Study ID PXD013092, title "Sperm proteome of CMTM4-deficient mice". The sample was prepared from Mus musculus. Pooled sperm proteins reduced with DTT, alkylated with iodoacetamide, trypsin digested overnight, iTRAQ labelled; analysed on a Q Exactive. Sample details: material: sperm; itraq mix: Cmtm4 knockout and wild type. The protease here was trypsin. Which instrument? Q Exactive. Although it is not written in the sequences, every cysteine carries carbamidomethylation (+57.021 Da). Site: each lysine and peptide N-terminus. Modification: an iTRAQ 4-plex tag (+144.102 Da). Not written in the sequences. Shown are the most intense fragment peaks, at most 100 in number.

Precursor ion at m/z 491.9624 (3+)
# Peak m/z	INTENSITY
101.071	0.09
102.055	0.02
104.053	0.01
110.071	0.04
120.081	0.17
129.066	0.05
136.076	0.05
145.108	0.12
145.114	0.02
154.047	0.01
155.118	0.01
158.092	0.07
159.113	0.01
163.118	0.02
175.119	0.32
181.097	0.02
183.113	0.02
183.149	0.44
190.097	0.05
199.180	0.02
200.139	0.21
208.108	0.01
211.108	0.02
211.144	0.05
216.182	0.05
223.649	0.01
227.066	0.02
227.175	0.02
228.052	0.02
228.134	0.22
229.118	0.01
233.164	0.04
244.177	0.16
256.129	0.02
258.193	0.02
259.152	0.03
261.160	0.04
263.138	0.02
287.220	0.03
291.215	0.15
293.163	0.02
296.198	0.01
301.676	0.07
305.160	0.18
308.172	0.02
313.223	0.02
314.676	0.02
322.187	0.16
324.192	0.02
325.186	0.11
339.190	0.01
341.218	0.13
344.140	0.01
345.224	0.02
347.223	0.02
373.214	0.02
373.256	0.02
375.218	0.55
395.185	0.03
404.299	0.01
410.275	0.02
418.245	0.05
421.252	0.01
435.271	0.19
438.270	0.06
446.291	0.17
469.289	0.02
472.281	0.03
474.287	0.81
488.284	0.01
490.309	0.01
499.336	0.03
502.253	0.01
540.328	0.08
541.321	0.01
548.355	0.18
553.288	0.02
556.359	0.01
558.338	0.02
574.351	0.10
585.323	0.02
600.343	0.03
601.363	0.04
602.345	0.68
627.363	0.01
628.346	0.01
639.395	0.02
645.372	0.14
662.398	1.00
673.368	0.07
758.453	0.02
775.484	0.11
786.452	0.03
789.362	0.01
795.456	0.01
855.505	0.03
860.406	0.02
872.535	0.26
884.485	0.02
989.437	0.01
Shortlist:
1. VMVQPINLIFR [99%]
Modified residues: only the fixed ones
Molecular formula: C66[13C]3H116N17[15N]O15S
Calculated monoisotopic mass: 1472.8659 Da
Bond coverage: 10 of 10
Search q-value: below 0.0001
Protein: Small nuclear ribonucleoprotein E (Snrpe, P62305)
Species: Mus musculus
Order not fixed by the main ion series: none
Assignments: 101.071 = imm(Q), 104.053 = imm(M), 120.081 = imm(F), 145.108 = cleaved tag, 158.092 = y1-NH3, 175.119 = y1, 183.149 = internal-PI-CO, 199.180 = internal-LI-CO, 200.139 = internal-VQ-CO, 211.144 = internal-PI, 216.182 = a1, 227.175 = internal-LI, 228.134 = internal-VQ, 233.164 = internal-IF-CO, 244.177 = b1, 261.160 = internal-IF, 305.160 = y2-NH3, 322.187 = y2, 325.186 = internal-VQP, 341.218 = internal-INL, 347.223 = a2, 375.218 = b2, 418.245 = y3-NH3, 435.271 = y3, 438.270 = internal-VQPI, 446.291 = a3, 474.287 = b3, 488.284 = internal-NLIF, 548.355 = y4, 574.351 = a4, 585.323 = b4-NH3, 602.345 = b4, 645.372 = y5-NH3, 662.398 = y5, 758.453 = y6-NH3, 775.484 = y6, 795.456 = b6-NH3, 855.505 = y7-NH3, 872.535 = y7